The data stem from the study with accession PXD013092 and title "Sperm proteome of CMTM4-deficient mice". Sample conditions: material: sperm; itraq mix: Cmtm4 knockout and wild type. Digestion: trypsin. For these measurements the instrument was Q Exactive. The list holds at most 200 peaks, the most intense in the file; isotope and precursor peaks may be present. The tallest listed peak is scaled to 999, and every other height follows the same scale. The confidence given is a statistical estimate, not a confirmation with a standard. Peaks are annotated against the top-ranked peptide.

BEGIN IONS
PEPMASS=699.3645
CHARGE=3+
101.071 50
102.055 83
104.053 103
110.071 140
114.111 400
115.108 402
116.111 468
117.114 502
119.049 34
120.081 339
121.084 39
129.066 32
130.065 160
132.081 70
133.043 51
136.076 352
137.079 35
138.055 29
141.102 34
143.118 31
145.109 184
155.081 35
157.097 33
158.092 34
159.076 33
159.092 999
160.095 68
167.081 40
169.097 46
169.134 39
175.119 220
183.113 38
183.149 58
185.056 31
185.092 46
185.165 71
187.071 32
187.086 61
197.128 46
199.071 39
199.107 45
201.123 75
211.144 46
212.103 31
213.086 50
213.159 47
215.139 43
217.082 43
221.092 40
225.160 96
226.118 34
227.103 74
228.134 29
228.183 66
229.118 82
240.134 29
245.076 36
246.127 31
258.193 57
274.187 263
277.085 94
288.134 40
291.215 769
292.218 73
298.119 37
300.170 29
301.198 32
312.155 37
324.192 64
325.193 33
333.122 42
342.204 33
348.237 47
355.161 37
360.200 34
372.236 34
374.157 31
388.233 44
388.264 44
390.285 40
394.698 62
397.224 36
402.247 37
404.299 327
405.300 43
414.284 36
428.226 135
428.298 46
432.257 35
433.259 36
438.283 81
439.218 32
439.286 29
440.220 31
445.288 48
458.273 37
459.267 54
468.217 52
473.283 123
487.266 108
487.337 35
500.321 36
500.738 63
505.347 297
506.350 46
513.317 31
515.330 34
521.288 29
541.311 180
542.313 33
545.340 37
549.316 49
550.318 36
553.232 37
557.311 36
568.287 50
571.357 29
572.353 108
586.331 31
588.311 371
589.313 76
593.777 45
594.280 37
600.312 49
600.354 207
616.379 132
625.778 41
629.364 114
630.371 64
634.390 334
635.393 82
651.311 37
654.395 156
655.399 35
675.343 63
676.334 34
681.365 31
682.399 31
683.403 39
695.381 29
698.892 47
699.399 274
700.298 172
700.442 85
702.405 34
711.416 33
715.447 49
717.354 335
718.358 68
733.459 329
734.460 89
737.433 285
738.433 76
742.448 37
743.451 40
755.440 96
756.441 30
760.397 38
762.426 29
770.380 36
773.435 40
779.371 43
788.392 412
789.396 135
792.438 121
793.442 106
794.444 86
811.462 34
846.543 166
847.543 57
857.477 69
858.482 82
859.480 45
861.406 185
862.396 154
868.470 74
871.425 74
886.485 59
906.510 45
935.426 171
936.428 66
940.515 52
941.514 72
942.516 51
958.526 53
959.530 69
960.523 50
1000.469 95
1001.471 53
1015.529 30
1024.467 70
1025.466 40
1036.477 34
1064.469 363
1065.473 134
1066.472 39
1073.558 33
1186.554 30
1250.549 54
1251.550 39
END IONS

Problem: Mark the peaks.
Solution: 291.215 -> y1 +K[+144.1021] | 404.299 -> y2 +L | 505.347 -> y3 +T | 634.390 -> y4 +E | 733.459 -> y5 +V | 846.543 -> y6 +L | 360.200 -> b3 +[+144.1021]-GTG | 473.283 -> b4 +L | 588.311 -> b5 +D | 717.354 -> b6 +E | 788.392 -> b7 +A | 935.426 -> b8 +M[+15.9949] | 1064.469 -> b9 +E | 1250.549 -> b10 +W | 274.187 -> y1-17 | 487.337 -> y3-18 | 616.379 -> y4-18 | 715.447 -> y5-18 | 681.365 -> y10-18^2+ | 770.380 -> b7-18 | 871.425 -> b8-64 | 1000.469 -> b9-64 | 1186.554 -> b10-64 | 445.288 -> a4 | 760.397 -> a7 | 1036.477 -> a9 | 159.076 -> int. TG | 185.165 -> int. LV-28 | 197.128 -> int. TL-18 | 201.123 -> int. LD-28 | 213.159 -> int. LV | 215.139 -> int. TL | 217.082 -> int. DE-28 | 229.118 -> int. LD | 245.076 -> int. DE | 277.085 -> int. M[+15.9949]E | 300.170 -> int. WL | 324.192 -> int. LVE-18 | 342.204 -> int. LVE | 102.055 -> imm. E | 104.053 -> imm. M | 159.092 -> imm. W | 145.109 -> tag ion | 114.111 -> tag reporter | 115.108 -> tag reporter | 116.111 -> tag reporter | 117.114 -> tag reporter | 160.095 -> imm. W isotope | 292.218 -> y1 isotope | 405.300 -> y2 isotope | 506.350 -> y3 isotope | 589.313 -> b5 isotope | 635.393 -> y4 isotope | 718.358 -> b6 isotope | 734.460 -> y5 isotope | 789.396 -> b7 isotope | 847.543 -> y6 isotope | 936.428 -> b8 isotope | 1001.471 -> b9-64 isotope | 1065.473 -> b9 isotope | 1066.472 -> b9 2nd isotope | 1251.550 -> b10 isotope

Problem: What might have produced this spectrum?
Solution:
1. [+144.1021]-GTGLDEAM[+15.9949]EWLVETLK[+144.1021]: almost certain

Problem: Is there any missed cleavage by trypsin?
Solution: No missed cleavages.

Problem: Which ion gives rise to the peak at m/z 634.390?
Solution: The peak at m/z 634.390 belongs to y4, i.e. the last 4 residues (ETLK), charge 1+.

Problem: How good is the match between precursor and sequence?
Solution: Using the theoretical m/z of 699.3656, one obtains an error of -1.6 ppm.